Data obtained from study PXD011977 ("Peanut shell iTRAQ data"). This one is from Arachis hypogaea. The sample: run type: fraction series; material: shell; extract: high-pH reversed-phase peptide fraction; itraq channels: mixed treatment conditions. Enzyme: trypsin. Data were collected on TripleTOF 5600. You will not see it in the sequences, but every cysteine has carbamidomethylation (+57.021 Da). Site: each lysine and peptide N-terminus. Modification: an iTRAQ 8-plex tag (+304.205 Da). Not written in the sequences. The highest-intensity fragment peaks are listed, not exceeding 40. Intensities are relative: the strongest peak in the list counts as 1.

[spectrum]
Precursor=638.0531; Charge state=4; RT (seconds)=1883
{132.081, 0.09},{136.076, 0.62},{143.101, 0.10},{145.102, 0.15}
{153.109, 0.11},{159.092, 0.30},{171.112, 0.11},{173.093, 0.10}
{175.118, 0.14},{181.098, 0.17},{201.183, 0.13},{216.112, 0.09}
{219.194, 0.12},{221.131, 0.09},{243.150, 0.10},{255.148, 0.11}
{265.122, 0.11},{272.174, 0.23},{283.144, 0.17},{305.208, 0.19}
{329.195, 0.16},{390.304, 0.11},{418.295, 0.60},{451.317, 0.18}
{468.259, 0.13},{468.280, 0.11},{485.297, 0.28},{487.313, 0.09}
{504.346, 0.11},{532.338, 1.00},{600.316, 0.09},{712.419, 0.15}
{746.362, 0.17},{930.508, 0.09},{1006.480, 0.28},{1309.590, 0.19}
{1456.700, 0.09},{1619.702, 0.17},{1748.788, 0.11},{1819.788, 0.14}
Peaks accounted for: immonium Y = 136.076 | immonium W = 159.092 | TA internal = 173.093 | y1 = 175.118 | y4(2+) = 243.150 | y2-NH3 = 255.148 | y2 = 272.174 | a1 = 390.304 | b1 = 418.295 | y4-NH3 = 468.259 | y4 = 485.297 | a2 = 504.346 | b2 = 532.338 | y5 = 600.316 | b4-H2O = 712.419 | y6-NH3 = 746.362 | b6 = 930.508 | y8 = 1006.480 | y11 = 1309.590 | y13 = 1619.702 | y14 = 1748.788 | y15 = 1819.788
First choice: LNPTAEYFTSDGWYDGRPR
Match confidence: 99%
Modified residues: only the fixed ones
Molecular formula: C108[13C]7H165N30[15N]O35
Error: -17.9 ppm
Intensity explained: 70%
Cleavages seen: 11 of 18
Source protein: 1,4-alpha-glucan-branching enzyme 1, chloroplastic/amyloplastic (Ahy_A06g028110, A0A445CQC8)
Position in protein: 811-829
Precursor neutral mass: 2548.183 Da
Residues whose order the peaks leave open: P3-T4, Y7-F8, T9-D11, G12-Y14, G16-R17